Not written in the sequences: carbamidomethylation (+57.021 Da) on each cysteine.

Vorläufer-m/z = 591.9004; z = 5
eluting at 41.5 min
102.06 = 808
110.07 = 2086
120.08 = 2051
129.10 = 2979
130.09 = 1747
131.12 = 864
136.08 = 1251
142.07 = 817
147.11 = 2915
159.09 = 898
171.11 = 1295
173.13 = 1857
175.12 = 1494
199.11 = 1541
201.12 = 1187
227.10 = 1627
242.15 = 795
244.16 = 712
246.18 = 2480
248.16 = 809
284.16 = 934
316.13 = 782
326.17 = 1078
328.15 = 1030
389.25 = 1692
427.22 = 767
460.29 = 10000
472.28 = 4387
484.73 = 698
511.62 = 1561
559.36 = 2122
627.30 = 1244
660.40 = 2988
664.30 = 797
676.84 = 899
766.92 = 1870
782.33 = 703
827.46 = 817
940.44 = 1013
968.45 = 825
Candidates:
1) DTLMISRTPEVTCVVVDVSHEDPEVK - 0.60
2) other - 0.40
Neutral mass: 2954.466 Da
Peaks accounted for: 472.28 (y4+) | 129.10 (y1-H2O+) | 147.11 (y1+) | 246.18 (y2+) | 110.07 (H immonium) | 130.09 (y1-NH3+) | 627.30 (y11++) | 326.17 (int(PEV)) | 328.15 (int(TPE)) | 940.44 (y8+) | 676.84 (y12++) | 102.06 (E immonium) | 427.22 (int(TPEV))

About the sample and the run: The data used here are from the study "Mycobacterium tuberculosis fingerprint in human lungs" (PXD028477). The study covers Homo sapiens and Mycobacterium tuberculosis H37Rv. Sample details: material: exhaled breath condensate; extract: total protein, trypsin digest. Digestion of the proteins employed trypsin. Measurements were performed with Q Exactive HF-X as the instrument.